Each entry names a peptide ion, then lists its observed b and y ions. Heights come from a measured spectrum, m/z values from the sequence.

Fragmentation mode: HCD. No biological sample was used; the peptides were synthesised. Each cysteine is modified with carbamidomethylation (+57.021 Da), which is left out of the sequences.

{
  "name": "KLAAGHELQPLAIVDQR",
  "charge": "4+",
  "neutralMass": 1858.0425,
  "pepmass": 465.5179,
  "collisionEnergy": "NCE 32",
  "mz_values": [175.119, 242.186, 303.178, 315.682, 354.195, 410.737, 418.204, 474.767, 517.273, 523.293, 579.835, 615.354, 630.357, 701.394, 820.468, 948.526],
  "intensity_values": [9, 6, 82, 3, 7, 15, 30, 100, 49, 26, 15, 19, 29, 43, 12, 13],
  "assignment": ["y1", "b2", "y2", "y5++", "b7++", "b8++", "y3", "b9++", "y4", "b10++", "b11++", "b12++", "y5", "y6", "b8", "b9"]
}

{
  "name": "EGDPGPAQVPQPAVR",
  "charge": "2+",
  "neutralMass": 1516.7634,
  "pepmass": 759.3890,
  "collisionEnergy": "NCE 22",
  "mz_values": [175.119, 274.187, 302.098, 345.224, 399.151, 442.277, 456.173, 531.806, 560.317, 570.336, 608.844, 624.262, 666.357, 667.389, 694.868, 752.321, 766.457, 851.389, 894.516, 965.553, 1062.605, 1076.501, 1119.627, 1216.680, 1343.659],
  "intensity_values": [4, 1, 1, 1, 1, 12, 4, 5, 1, 1, 100, 3, 8, 44, 1, 8, 14, 21, 6, 1, 7, 5, 2, 1, 2],
  "assignment": ["y1", "y2", "b3", "y3", "b4", "y4", "b5", "y10++", "y11++", "y5", "y12++", "b7", "y13++", "y6", "y14++", "b8", "y7", "b9", "y8", "y9", "y10", "b11", "y11", "y12", "b14"]
}

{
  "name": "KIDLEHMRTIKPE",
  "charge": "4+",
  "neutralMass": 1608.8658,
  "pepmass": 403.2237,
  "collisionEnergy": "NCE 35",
  "mz_values": [148.060, 187.108, 242.186, 245.113, 337.852, 357.213, 372.224, 373.208, 375.534, 380.866, 413.229, 418.561, 437.744, 456.903, 470.297, 486.292, 494.598, 506.274, 562.798, 570.795, 587.340, 599.340, 619.340, 627.337, 684.851, 743.441, 874.482, 1124.588],
  "intensity_values": [8, 1, 2, 100, 10, 4, 2, 8, 1, 1, 1, 4, 15, 6, 2, 1, 4, 21, 9, 11, 1, 1, 3, 7, 16, 2, 3, 11],
  "assignment": ["y1", "y3++", "b2", "y2", "y8+++", "b3", "y6++", "y3", "b9+++", "y9+++", "b10+++", "y10+++", "y7++", "y11+++", "b4", "y4", "y12+++", "y8++", "b9++", "y9++", "y5", "b5", "b10++", "y10++", "y11++", "y6", "y7", "b9"]
}